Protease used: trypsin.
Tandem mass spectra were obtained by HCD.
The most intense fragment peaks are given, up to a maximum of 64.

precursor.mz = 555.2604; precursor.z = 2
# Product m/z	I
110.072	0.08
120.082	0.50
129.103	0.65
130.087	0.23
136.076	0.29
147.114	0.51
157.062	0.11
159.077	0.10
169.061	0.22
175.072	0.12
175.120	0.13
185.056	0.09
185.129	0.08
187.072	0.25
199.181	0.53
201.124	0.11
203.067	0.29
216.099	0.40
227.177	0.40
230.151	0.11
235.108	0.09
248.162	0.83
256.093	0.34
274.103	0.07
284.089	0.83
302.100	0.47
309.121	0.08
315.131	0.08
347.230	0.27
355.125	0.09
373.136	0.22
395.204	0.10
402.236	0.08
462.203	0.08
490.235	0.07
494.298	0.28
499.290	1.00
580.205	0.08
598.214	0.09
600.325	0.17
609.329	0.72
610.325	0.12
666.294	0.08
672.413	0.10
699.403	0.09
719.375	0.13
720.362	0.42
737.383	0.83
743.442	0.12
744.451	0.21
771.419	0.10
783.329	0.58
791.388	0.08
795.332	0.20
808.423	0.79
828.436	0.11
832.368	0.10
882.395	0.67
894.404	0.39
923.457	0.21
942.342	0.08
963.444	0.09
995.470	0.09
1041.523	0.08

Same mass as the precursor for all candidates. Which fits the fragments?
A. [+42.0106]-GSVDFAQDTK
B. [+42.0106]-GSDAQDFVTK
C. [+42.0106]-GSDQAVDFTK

B
Matching the b and y ions to the spectrum gives 4 for A, 11 for B and 7 for C.

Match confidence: 0.99
Peak labels: y1 (147.114) | y2 (248.162) | y3 (347.230) | y4 (494.298) | y5 (609.329) | y6 (737.383) | y7 (808.423) | y8 (923.457) | b2 (187.072) | b3 (302.100) | b4 (373.136) | y1-H2O (129.103) | y1-NH3 (130.087) | y2-H2O (230.151) | y6-H2O (719.375) | y6-NH3 (720.362) | b2-H2O (169.061) | b3-H2O (284.089) | b4-H2O (355.125) | b6-H2O (598.214) | a2 (159.077) | a3 (274.103) | int(SD-CO) (175.072) | int(SD-H2O) (185.056) | int(VT) (201.124) | int(SD) (203.067) | int(DAQ) (315.131) | int(AQDF) (462.203) | int(QDFV) (490.235) | immonium F (120.082)